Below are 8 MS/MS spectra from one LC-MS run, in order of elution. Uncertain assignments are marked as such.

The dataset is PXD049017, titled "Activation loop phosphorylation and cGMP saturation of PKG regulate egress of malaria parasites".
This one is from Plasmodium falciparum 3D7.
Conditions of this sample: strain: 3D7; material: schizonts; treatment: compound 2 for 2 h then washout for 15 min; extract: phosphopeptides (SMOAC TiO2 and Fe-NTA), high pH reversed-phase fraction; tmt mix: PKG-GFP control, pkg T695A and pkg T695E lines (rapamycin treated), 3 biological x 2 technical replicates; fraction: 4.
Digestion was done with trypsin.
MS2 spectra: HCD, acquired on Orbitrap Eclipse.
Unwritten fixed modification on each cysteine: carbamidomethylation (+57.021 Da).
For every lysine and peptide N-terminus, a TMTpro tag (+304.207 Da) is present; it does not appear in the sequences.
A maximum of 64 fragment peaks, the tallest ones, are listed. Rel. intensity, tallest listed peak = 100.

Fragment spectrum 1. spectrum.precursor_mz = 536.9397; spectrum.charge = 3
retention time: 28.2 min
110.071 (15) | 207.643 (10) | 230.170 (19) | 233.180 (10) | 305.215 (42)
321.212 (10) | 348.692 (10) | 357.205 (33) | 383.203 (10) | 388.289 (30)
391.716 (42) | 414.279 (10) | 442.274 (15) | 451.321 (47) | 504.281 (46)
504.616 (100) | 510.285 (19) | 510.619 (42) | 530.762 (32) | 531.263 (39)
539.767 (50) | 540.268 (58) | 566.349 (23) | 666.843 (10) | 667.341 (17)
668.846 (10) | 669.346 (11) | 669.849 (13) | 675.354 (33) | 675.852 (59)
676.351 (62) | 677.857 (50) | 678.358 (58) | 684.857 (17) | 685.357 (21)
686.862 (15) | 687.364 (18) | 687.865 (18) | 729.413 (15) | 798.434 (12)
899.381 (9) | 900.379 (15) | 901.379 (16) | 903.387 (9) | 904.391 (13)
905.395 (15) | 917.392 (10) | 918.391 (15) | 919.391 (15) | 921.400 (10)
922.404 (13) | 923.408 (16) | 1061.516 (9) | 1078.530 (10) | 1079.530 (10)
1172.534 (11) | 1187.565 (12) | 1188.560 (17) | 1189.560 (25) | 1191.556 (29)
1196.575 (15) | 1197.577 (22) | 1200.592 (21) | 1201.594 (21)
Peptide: HRDS(+79.97)YDK
Estimated confidence: strong
Modified residues: phosphorylation on S4; Observed mass: 1607.797 Da; Stretches of unproven order: R2-D3
What each peak is:
imm(H)	110.071
intact tag	305.215
b3-NH3^2	348.692
b3^2	357.205
b4-H3PO4^2	391.716
a1	414.279
b1	442.274
y1	451.321
precursor-H3PO4^3	504.281
b6-H3PO4^2	530.762
precursor-NH3^3	531.263
y2	566.349
y3	729.413
y4-H3PO4	798.434

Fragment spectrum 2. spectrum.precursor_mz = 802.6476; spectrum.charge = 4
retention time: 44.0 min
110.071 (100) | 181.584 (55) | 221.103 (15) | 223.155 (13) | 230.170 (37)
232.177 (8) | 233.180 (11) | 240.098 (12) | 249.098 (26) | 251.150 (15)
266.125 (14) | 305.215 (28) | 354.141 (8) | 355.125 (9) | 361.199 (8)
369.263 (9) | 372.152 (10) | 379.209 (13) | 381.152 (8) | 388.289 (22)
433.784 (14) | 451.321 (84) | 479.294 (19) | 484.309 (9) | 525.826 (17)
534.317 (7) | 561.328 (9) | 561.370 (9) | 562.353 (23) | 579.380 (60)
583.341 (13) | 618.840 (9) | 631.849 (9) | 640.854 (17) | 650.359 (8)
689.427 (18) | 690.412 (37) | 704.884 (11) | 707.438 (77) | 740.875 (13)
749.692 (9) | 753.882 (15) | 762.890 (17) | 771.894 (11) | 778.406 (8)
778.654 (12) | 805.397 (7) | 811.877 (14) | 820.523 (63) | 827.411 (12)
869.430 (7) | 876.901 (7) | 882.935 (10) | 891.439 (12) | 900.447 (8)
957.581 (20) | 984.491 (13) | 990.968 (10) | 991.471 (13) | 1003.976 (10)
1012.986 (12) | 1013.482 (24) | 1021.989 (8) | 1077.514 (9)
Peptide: KETT(+79.97)DDEDEQQDQHLQQK
Estimated confidence: strong
Alternative assignments: KET(+79.97)TDDEDEQQDQHLQQK (very weak)
The peaks do not settle the modification site.
Modified residues: phosphorylation on T4; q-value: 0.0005; Observed mass: 3206.561 Da; Stretches of unproven order: T4-D8, E9-Q13
What each peak is, taking the likeliest candidate:
imm(H)	110.071
int(HL-CO)	223.155
int(HL)	251.150
int(QH)	266.125
intact tag	305.215
b1^2	369.263
int(QQD)	372.152
int(QHL)	379.209
int(DQH)	381.152
b2^2	433.784
y1	451.321
y5^2	479.294
b3^2	484.309
b4-H3PO4^2	525.826
y2-H2O	561.370
y2-NH3	562.353
y2	579.380
b5-H3PO4^2	583.341
b6-H3PO4^2	640.854
y3-H2O	689.427
y3-NH3	690.412
y3	707.438
b8-H3PO4^2	762.890
b8^2	811.877
y4	820.523
b9-H3PO4^2	827.411
b10-H3PO4^2	891.439
y5	957.581
b12-H3PO4^2	1012.986
b12-H3PO4^2 isotope	1013.482

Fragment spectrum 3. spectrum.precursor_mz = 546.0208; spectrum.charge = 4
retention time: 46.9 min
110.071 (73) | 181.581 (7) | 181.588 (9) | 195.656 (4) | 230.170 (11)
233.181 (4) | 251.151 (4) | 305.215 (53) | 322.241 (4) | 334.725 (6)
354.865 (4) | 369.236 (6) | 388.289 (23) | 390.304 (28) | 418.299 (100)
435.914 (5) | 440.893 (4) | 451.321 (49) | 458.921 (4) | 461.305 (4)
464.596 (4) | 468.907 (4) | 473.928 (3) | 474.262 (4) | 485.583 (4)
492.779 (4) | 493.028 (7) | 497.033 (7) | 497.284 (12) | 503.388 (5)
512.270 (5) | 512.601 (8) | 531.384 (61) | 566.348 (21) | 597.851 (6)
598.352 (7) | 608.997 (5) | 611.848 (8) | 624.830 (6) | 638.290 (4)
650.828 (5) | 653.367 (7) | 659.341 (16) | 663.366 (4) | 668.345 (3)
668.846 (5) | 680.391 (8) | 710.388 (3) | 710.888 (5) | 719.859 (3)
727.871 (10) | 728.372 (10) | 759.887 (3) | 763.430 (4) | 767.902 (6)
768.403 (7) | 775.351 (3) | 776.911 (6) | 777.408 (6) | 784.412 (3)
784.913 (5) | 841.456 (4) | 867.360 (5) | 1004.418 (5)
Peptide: IIHS(+79.97)AREET(+79.97)NDK
Estimated confidence: very strong
Modified residues: phosphorylation on S4 and phosphorylation on T9; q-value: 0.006; Observed mass: 2180.054 Da; Stretches of unproven order: S4-R6
What each peak is:
imm(H)	110.071
int(IH)	251.151
intact tag	305.215
b3^2	334.725
b6^3	354.865
b4-H3PO4^2	369.236
a1	390.304
b1	418.299
b8^3	440.893
y1	451.321
a2	503.388
b2	531.384
y2	566.348
b8-H3PO4^2	611.848
y8-H3PO4^2	624.830
y3-NH3	663.366
y3	680.391
y4-H3PO4	763.430

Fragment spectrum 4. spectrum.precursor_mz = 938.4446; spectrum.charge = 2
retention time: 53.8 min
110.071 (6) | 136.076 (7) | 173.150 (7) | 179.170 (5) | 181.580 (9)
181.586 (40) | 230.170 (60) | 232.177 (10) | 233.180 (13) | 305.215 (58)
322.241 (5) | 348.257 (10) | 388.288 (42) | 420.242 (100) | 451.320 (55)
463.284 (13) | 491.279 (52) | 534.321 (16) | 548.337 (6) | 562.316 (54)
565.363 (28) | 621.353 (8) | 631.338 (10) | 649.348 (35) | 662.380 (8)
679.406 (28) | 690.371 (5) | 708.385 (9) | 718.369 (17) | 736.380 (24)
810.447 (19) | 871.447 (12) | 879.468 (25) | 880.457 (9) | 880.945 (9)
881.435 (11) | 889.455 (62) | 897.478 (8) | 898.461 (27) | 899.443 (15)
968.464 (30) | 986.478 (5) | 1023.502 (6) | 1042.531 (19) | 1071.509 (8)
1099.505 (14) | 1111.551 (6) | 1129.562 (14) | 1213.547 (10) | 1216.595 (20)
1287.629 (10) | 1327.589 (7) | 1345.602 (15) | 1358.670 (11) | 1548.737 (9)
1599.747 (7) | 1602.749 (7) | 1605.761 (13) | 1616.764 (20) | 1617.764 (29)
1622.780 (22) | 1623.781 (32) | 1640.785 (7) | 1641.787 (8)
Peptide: DAASSYS(+79.97)MNNK
Estimated confidence: very strong
Modified residues: phosphorylation on S7; Observed mass: 1874.875 Da; Stretches of unproven order: none
What each peak is:
imm(Y)	136.076
intact tag	305.215
b1	420.242
y1	451.320
a2	463.284
b2	491.279
a3	534.321
y2-NH3	548.337
b3	562.316
y2	565.363
a4	621.353
b4-H2O	631.338
b4	649.348
y3-NH3	662.380
y3	679.406
a5	708.385
b5-H2O	718.369
b5	736.380
y4	810.447
a6	871.447
y5-H3PO4	879.468
b6-H2O	881.435
precursor-H3PO4^2	889.455
b6	899.443
b7-H3PO4	968.464
y6-H3PO4	1042.531
b8-H3PO4	1099.505
y7-H3PO4	1129.562
b9-H3PO4	1213.547
y8-H3PO4	1216.595
y9-H3PO4	1287.629
b10-H3PO4	1327.589
y10-H3PO4	1358.670

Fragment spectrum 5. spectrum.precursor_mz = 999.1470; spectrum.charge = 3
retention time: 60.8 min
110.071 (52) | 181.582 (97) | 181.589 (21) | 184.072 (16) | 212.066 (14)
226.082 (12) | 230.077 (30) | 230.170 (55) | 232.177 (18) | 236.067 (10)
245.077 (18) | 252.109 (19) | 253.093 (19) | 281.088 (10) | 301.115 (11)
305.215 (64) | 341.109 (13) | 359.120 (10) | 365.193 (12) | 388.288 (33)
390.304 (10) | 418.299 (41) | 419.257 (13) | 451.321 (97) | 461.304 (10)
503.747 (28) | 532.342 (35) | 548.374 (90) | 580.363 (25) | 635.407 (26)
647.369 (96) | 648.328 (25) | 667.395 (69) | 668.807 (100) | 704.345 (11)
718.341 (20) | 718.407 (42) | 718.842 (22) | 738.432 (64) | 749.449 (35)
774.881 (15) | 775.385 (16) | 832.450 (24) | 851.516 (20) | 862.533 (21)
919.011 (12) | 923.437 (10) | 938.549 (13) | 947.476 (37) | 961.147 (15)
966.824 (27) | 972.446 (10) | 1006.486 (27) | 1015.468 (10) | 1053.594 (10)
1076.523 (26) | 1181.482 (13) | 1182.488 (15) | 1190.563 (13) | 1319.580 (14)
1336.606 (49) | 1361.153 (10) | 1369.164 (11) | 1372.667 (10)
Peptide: NNDRSDTNDVLNNS(+79.97)NSLASEK
Estimated confidence: very strong
Modified residues: phosphorylation on S14; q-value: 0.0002; Observed mass: 2994.419 Da; Stretches of unproven order: N2-D3, R4-D6, T7-D9, N12-N15
What each peak is:
intact tag	305.215
b1	419.257
y1	451.321
b6^2	503.747
y2	580.363
b3	648.328
y3	667.395
b9^2	668.807
b10^2	718.341
b10^2 isotope	718.842
y4	738.432
b11^2	774.881
b11^2 isotope	775.385
y5	851.516
b14-H3PO4^2	923.437
y6	938.549
b6	1006.486
b9-NH3	1319.580
b9	1336.606

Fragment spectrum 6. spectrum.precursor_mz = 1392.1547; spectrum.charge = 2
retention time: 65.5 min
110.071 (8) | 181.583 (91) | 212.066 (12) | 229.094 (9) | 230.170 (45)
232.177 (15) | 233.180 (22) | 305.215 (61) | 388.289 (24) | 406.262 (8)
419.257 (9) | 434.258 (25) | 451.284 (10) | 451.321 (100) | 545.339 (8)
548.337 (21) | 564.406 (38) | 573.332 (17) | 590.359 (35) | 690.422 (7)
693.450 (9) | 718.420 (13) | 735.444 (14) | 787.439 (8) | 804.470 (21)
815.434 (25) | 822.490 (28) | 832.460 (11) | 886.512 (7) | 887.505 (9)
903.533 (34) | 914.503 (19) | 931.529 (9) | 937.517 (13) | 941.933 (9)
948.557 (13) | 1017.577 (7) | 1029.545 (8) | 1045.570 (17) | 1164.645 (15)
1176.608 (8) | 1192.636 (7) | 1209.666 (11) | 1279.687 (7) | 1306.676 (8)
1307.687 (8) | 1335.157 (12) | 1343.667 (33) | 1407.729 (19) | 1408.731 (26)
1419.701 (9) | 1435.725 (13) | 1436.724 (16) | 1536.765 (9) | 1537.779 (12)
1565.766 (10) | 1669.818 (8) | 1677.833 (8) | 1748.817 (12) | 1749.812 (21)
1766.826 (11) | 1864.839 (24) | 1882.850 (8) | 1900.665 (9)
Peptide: ERQNVNFNEES(+79.97)DDEELK
Estimated confidence: very strong
Modified residues: phosphorylation on S11; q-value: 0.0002; Observed mass: 2782.295 Da; Stretches of unproven order: E10-D12
What each peak is:
intact tag	305.215
a1	406.262
b1	434.258
y1	451.321
y2	564.406
b2-NH3	573.332
b2	590.359
a3	690.422
y3	693.450
b3	718.420
a4	804.470
b4-NH3	815.434
y4	822.490
b4	832.460
a5	903.533
b5-NH3	914.503
b5	931.529
y5	937.517
a6	1017.577
b6	1045.570
a7	1164.645
b7	1192.636
b8	1306.676
b8 isotope	1307.687
a9	1407.729
a9 isotope	1408.731
b9	1435.725
b9 isotope	1436.724
b12-H3PO4	1748.817
b12-H3PO4 isotope	1749.812

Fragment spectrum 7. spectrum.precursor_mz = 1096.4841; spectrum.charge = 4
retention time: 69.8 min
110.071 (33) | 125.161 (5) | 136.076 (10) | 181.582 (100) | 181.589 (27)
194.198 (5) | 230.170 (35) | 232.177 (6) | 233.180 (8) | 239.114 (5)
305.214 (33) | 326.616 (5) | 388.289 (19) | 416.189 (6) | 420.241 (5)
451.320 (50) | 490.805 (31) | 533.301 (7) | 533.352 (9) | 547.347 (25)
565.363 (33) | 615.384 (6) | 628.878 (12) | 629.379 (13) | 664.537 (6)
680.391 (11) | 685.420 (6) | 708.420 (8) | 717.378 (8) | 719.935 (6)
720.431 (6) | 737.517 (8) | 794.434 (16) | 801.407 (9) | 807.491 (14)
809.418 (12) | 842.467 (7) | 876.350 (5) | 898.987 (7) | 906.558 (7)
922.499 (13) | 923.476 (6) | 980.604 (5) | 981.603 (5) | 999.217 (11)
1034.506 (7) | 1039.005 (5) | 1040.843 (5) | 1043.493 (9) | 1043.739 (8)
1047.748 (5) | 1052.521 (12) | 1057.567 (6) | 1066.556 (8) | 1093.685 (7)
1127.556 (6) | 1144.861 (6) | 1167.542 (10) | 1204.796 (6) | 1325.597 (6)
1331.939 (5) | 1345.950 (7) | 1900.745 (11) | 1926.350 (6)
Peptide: KNEIYLS(+79.97)EDNHTNYGDHTS(+79.97)DNDEENDNK
Estimated confidence: very weak
Alternative assignments: KNEIYLS(+79.97)EDNHT(+79.97)NYGDHTSDNDEENDNK (very weak); KNEIYLS(+79.97)EDNHTNY(+79.97)GDHTSDNDEENDNK (very weak); KNEIYLS(+79.97)EDNHTNYGDHT(+79.97)SDNDEENDNK (very weak)
The peaks do not settle the modification site.
Observed mass: 4381.907 Da
What each peak is, taking the likeliest candidate:
imm(H)	110.071
imm(Y)	136.076
intact tag	305.214
y1	451.320
b3^2	490.805
b4^2	547.347
y2	565.363
b5^2	628.878
b5^2 isotope	629.379
y3	680.391
b6^2	685.420
b7-H3PO4^2	719.935
b7-H3PO4^2 isotope	720.431
b1	737.517
y4	794.434
b10-H3PO4^2	898.987
y5	923.476
b3	980.604
b3 isotope	981.603
y6-H2O	1034.506
y6	1052.521
b4	1093.685
y7	1167.542

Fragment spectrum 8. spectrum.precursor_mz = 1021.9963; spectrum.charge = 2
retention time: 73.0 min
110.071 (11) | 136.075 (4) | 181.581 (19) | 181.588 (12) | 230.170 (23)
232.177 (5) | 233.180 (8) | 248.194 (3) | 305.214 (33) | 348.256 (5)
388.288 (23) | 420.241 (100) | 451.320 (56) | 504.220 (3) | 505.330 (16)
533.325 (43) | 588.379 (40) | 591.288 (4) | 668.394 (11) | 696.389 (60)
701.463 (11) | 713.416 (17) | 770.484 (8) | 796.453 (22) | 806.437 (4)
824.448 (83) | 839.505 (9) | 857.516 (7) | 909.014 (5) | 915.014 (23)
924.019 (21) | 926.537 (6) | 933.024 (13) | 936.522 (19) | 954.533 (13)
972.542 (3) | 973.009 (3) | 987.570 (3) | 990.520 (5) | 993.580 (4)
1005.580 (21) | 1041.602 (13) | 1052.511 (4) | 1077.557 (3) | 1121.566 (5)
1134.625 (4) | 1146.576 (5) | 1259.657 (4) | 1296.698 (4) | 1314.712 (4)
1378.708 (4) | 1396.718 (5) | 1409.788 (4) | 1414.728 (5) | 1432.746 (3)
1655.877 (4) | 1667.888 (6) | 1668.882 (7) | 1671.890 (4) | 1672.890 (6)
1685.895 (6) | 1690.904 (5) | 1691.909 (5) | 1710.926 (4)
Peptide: DIYQPS(+79.97)SS(+79.97)LHK
Estimated confidence: strong
Modified residues: phosphorylation on S6 and phosphorylation on S8; Observed mass: 2041.978 Da; Stretches of unproven order: P5-S8
What each peak is:
imm(H)	110.071
imm(Y)	136.075
intact tag	305.214
b1	420.241
y1	451.320
a2	505.330
b2	533.325
y2	588.379
a3	668.394
b3	696.389
y3	701.463
y4-H3PO4	770.484
a4	796.453
b4-H2O	806.437
b4	824.448
y5-H3PO4	857.516
precursor-H3PO4^2	973.009
b6-H3PO4	990.520
b7-H3PO4	1077.557
y7-H3PO4	1121.566